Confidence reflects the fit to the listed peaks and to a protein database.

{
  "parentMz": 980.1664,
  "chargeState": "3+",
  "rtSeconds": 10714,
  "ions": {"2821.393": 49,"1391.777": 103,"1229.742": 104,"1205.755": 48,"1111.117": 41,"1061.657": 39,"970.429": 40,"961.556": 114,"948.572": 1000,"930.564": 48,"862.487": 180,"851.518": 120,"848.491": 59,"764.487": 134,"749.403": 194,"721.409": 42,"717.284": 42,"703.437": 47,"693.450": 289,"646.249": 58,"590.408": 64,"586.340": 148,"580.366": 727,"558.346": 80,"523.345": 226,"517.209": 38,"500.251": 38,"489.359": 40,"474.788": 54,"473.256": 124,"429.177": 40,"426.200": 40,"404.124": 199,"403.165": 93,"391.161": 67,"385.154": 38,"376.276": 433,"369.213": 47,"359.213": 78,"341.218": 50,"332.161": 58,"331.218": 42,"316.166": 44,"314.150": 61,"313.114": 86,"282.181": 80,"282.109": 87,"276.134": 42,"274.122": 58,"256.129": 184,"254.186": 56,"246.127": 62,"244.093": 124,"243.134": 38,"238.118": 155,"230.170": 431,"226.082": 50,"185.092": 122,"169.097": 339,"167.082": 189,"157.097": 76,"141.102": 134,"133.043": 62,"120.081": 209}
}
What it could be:
1. NEC(cam)LEAGTLFQDPSFPAIPSALGFK(tmt) | near certain, 99%
Monoisotopic mass: 2937.4785 Da
Mass error: -0.4 ppm
Explained intensity: 78%
Source protein: Calpain-2 catalytic subunit (CAPN2, P17655)
Location: 37-61
Protein's organism: Homo sapiens
Measured neutral mass: 2937.477 Da
Residues the ladder does not order: N1-E2, G7-F15, P16-A17
Ion assignments: {"120.081": "immonium F", "133.043": "immonium C(cam)", "141.102": "internal-PA-CO", "157.097": "internal-PS-CO", "167.082": "internal-PS-H2O", "169.097": "internal-PA", "185.092": "internal-PS", "226.082": "b2-H2O", "230.170": "tag ion", "238.118": "internal-PSA-H2O", "243.134": "internal-LE", "244.093": "b2", "246.127": "internal-C(cam)L-CO", "256.129": "internal-PSA", "274.122": "internal-C(cam)L", "276.134": "internal-FQ", "282.181": "internal-PAI", "314.150": "internal-PSF-H2O", "316.166": "internal-FPA", "332.161": "internal-PSF", "369.213": "internal-AIPS", "376.276": "y1", "385.154": "internal-EC(cam)L-H2O", "391.161": "internal-FQD", "403.165": "internal-EC(cam)L", "404.124": "b3", "474.788": "y7^2", "500.251": "internal-PSFPA", "517.209": "b4", "523.345": "y2", "580.366": "y3", "646.249": "b5", "693.450": "y4", "717.284": "b6", "764.487": "y5", "851.518": "y6", "930.564": "y7-H2O", "948.572": "y7", "970.429": "b9-H2O", "1061.657": "y8", "1229.742": "y10"}

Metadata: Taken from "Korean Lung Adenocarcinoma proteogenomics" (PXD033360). The biological source of the sample is Homo sapiens. Conditions of this sample: material: lung tissue; clinical group: never-smoker lung adenocarcinoma without EGFR or ALK alteration; extract: tryptic peptides, high-pH reversed-phase fraction, global proteome; fraction: 21. Digested with trypsin. Which instrument and fragmentation? Q Exactive and HCD.